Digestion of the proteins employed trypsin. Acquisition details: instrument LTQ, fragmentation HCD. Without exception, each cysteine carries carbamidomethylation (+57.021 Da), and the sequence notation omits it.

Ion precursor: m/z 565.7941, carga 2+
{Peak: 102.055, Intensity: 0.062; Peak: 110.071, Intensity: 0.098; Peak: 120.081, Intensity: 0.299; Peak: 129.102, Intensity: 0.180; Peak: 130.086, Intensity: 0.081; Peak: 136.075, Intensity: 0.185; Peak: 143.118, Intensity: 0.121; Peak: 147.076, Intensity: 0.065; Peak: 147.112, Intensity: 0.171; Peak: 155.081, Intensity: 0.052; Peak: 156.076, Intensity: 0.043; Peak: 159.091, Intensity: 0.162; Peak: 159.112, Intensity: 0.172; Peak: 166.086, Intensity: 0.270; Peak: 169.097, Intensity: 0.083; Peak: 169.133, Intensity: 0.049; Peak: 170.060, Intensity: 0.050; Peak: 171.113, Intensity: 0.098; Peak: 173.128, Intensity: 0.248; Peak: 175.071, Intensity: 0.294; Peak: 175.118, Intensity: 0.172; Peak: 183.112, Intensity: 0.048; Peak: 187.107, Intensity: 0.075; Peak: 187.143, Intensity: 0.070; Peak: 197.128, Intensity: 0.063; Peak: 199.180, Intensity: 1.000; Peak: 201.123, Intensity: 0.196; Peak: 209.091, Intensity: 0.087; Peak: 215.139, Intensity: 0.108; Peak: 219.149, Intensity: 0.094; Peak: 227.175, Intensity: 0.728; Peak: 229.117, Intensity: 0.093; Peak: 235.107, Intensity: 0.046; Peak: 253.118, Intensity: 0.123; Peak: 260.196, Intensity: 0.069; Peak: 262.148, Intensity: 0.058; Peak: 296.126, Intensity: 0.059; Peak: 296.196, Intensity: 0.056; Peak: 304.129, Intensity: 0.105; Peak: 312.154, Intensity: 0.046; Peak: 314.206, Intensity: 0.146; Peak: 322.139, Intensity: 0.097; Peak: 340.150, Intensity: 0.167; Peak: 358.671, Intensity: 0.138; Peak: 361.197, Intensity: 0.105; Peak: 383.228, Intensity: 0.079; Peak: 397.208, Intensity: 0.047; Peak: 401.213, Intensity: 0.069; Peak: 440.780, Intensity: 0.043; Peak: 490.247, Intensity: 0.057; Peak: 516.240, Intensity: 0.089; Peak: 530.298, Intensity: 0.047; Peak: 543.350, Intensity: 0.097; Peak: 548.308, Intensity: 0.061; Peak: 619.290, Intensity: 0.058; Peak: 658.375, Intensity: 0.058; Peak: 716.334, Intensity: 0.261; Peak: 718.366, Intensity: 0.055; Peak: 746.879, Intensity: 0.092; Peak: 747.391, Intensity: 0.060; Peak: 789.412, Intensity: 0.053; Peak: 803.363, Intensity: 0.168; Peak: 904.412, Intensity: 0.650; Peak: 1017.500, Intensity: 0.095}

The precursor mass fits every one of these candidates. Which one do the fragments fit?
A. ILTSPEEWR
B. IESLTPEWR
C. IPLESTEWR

A fits best.

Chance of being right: 99%
Explained peaks:
| m/z | ion |
|---|---|
| 199.180 | a(2) |
| 227.175 | b(2) |
| 904.412 | y(7) |
| 716.334 | y(5) |
| 175.118 | y(1) |
| 803.363 | y(6) |
| 159.091 | imm. W |
| 358.671 | y(5)++ |
| 215.139 | LT internal |
| 361.197 | y(2) |
| 1017.500 | y(8) |
| 187.143 | LT-CO internal |
| 197.128 | LT-H2O internal |
| 102.055 | imm. E |